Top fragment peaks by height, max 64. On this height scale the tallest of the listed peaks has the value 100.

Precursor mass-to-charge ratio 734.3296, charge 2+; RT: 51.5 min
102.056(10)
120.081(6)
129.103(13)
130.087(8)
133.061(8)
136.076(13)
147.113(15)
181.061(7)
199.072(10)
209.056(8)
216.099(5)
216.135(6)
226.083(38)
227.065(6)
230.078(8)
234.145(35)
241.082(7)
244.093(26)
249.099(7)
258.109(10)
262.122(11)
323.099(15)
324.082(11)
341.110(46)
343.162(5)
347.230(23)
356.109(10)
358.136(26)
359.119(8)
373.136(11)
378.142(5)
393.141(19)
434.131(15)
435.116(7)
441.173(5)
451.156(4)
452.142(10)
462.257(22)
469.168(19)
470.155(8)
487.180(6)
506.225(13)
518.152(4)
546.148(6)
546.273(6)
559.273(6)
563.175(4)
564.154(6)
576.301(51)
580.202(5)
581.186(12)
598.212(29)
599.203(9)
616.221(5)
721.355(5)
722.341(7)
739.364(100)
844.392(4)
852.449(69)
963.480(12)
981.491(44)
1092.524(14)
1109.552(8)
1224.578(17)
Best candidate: ENDQELYNDLSK (near certain)
Modifications: none
Formula: C61H94N16O26
Calculated mass: 1466.6525 Da
Matched intensity: 79%
Backbone bonds with an ion: 10 of 11
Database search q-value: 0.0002
Protein match: Putative membrane protein (PBR_0437, D8DUF7)
Taxon: Segatella baroniae
Interpreted peaks: 147.113 is y1 | 234.145 is y2 | 347.230 is y3 | 462.257 is y4 | 576.301 is y5 | 739.364 is y6 | 852.449 is y7 | 981.491 is y8 | 1109.552 is y9 | 1224.578 is y10 | 244.093 is b2 | 359.119 is b3 | 487.180 is b4 | 616.221 is b5 | 129.103 is y1-H2O | 130.087 is y1-NH3 | 216.135 is y2-H2O | 559.273 is y5-NH3 | 721.355 is y6-H2O | 722.341 is y6-NH3 | 963.480 is y8-H2O | 1092.524 is y9-NH3 | 546.273 is y9-H2O 2+ | 226.083 is b2-H2O | 227.065 is b2-NH3 | 341.110 is b3-H2O | 469.168 is b4-H2O | 470.155 is b4-NH3 | 598.212 is b5-H2O | 102.056 is a1 | 216.099 is a2 | 230.078 is int(ND) | 258.109 is int(QE) | 343.162 is int(NDL) | 358.136 is int(NDQ) | 373.136 is int(DQE) | 393.141 is int(YND) | 506.225 is int(LYND) | 136.076 is imm Y

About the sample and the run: The analysed material came from Segatella baroniae B14. Sample details: strain: B14; material: cells; medium: M2-B. Protein cleavage by trypsin. Instrument: Q Exactive HF; fragmentation: HCD.